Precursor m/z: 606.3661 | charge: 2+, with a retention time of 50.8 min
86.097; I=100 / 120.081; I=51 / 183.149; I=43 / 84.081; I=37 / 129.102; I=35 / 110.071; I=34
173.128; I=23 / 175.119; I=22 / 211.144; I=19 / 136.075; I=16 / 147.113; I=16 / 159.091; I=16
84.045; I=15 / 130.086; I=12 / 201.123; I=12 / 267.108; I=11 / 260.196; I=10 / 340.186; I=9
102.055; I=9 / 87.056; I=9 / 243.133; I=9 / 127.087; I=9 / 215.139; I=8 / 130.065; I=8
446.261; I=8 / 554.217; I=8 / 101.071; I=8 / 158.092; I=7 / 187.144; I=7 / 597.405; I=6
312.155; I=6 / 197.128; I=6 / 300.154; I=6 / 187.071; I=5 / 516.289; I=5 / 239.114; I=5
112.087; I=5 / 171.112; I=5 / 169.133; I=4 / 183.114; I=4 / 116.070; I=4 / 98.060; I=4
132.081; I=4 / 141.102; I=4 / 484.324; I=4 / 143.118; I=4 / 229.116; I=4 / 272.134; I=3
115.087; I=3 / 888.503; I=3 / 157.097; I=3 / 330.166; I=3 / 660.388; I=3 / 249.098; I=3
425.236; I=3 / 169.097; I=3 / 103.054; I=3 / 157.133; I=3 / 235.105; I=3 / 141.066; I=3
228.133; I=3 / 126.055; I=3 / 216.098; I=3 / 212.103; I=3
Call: LPIEVTIGELK [leaning]; else IPIEVTIGELK [doubtful]
Mass alone cannot separate the I and L versions.
Ions assigned, taking the likeliest candidate: 84.045 -> immonium E-H2O; 84.081 -> immonium K-NH3; 86.097 -> immonium L/I; 102.055 -> immonium E; 129.102 -> y1-H2O; 130.086 -> y1-NH3; 147.113 -> y1; 183.149 -> a2; 211.144 -> b2; 260.196 -> y2; 300.154 -> int IGE; 312.155 -> int EVT-H2O; 330.166 -> int EVT; 340.186 -> int PIE; 446.261 -> y4; 660.388 -> y6; 888.503 -> y8

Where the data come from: Digestion: trypsin. The fragmentation method was HCD.